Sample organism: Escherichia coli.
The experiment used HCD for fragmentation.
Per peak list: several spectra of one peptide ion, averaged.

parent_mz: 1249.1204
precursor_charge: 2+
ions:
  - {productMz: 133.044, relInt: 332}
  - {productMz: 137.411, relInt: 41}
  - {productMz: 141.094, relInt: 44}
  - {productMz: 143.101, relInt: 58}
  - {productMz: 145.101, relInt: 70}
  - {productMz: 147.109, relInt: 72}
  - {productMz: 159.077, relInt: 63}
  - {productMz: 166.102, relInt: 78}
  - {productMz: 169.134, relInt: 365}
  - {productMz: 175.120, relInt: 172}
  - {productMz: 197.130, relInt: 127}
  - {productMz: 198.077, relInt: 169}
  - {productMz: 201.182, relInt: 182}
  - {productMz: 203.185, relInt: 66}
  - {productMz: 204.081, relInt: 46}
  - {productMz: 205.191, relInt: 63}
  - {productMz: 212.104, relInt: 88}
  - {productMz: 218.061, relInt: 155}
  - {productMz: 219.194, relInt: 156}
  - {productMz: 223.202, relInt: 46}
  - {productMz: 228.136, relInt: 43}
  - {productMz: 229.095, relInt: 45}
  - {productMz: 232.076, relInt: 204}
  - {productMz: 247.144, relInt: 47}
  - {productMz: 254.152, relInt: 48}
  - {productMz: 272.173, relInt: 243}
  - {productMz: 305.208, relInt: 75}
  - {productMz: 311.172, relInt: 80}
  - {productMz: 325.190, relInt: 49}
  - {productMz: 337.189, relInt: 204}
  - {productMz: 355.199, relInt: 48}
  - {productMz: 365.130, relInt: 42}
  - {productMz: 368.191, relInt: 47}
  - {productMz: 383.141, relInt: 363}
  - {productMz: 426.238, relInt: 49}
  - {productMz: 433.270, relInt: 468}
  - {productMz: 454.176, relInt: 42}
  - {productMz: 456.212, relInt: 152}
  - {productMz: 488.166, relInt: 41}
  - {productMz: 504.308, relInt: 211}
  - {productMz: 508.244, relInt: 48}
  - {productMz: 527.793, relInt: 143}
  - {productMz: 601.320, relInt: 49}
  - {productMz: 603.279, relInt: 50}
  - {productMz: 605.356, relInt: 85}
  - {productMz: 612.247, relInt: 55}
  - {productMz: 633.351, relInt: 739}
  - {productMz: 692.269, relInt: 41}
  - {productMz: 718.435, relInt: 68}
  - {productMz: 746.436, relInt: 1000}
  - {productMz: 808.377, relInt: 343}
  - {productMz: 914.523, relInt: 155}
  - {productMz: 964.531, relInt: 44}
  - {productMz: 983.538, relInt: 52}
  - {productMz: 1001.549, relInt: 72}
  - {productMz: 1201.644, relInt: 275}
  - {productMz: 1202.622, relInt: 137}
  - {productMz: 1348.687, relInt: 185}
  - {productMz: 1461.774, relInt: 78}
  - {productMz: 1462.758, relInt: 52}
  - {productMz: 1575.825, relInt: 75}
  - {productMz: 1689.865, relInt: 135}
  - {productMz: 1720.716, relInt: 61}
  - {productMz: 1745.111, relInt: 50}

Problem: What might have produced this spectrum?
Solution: (itraq8)-QAELPASAEFINNPVGTAC(cam)GF (prob. 0.99)

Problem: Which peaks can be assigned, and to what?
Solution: imm(C(cam)) = 133.044, int AS = 159.077, int PV-CO = 169.134, int PV = 197.130, int AC(cam)-CO = 204.081, int NP = 212.104, int C(cam)G = 218.061, int IN = 228.136, int NN = 229.095, int AC(cam) = 232.076, int PVG = 254.152, intact tag = 305.208, int NPV = 311.172, int PVGT = 355.199, y3-H2O = 365.130, int NPVG = 368.191, y3 = 383.141, int PVGTA = 426.238, b1 = 433.270, y4 = 454.176, int PASAE = 456.212, b2 = 504.308, int PASAEF = 603.279, a3 = 605.356, y6 = 612.247, b3 = 633.351, a4 = 718.435, b4 = 746.436, y8 = 808.377, b6 = 914.523, b7-H2O = 983.538, b7 = 1001.549, b9 = 1201.644, b10 = 1348.687, b11 = 1461.774, b11 isotope = 1462.758, b12 = 1575.825, b13 = 1689.865